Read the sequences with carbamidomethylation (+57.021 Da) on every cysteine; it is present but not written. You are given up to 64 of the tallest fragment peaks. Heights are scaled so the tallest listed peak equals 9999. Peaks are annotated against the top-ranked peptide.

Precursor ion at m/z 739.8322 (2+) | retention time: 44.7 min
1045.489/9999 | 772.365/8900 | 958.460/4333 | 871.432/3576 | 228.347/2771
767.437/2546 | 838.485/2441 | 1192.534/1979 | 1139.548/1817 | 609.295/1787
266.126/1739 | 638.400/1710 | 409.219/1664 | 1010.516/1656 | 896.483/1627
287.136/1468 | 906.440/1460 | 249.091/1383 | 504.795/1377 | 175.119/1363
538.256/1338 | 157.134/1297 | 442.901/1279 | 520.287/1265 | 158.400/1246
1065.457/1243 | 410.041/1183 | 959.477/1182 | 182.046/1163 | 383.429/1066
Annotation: y1+ at 175.119; y3+ at 409.219; y4+ at 538.256; y5+ at 609.295; y6+ at 772.365; y7+ at 871.432; y8+ at 958.460; y9+ at 1045.489; y10+ at 1192.534; b3+ at 287.136; TM(+15.99) internal at 249.091
Possible peptides:
* ANTM(+15.99)SSVYAESFR (prob. 99%)
Modified residues: oxidation on M4; Molecular formula: C62H95N17O23S; Error: -0.6 ppm; Intensity explained: 56%; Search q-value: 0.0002; From protein: Integrin alpha-IIb (Itga2b, Q9QUM0); Position in protein: 179-191; Organism: Mus musculus

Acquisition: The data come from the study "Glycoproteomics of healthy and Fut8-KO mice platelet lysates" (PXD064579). Sample source (organism): Mus musculus. Platelet lysate proteins reduced, alkylated, trypsin digested, desalted on R3-C18 SPE, glycopeptides enriched by ZIC-HILIC-C8 SPE; nanoLC C18 75 min gradient, Orbitrap Exploris 480 positive mode DDA top10 HCD. For digestion, trypsin was used. The spectra come from Orbitrap Exploris 480, and fragmentation was by HCD.